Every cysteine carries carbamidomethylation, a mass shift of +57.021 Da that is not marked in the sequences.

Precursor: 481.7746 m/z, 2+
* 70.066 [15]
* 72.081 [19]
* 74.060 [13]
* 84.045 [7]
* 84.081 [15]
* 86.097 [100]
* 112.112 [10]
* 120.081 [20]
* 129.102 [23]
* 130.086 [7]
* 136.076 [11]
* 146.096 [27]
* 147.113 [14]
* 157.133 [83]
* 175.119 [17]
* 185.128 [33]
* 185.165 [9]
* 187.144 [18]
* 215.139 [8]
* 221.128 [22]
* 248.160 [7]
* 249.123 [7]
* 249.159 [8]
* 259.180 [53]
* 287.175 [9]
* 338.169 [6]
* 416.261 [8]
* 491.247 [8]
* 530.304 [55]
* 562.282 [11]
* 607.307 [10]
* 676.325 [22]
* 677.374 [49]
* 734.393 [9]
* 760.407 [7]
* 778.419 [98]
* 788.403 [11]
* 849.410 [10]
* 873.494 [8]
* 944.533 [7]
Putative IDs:
- ALTFNQLR | confident
PTMs: none
Formula: C43H71N13O12
Calculated mass: 961.5345 Da
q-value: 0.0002
From protein: DNA primase DnaG (dnaG, A0A2K5AR87)
Position in protein: 411-418
Organism: Candidatus Nitrosocaldus
Labelled peaks:
86.10  Imm-L/I
778.42  y(6)
157.13  a(2)
530.30  y(4)
677.37  y(5)
185.13  b(2)
221.13  internal TF-CO
120.08  Imm-F
187.14  internal LT-CO
175.12  y(1)
74.06  Imm-T
873.49  y(7)-H2O
215.14  internal LT
416.26  y(3)
84.05  Imm-Q-NH3
249.12  internal TF
760.41  y(6)-H2O

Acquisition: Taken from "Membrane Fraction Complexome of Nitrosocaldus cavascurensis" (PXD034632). Sampled organism(s): Candidatus Nitrosocaldus cavascurensis. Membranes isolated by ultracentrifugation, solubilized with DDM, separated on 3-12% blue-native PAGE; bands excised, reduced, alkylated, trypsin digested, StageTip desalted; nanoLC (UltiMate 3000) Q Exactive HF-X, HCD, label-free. Experimental condition: material: cell membrane fraction; medium: freshwater medium with 1 mM ammonium chloride and 1 mM pyruvate; setting: bioreactor batch culture at 68 °C, pH 7.0; extract: n-dodecyl-beta-D-maltoside solubilized membrane proteins, blue-native PAGE gel bands. Protein cleavage by trypsin. Note that fragments of known charge are reported as if singly charged.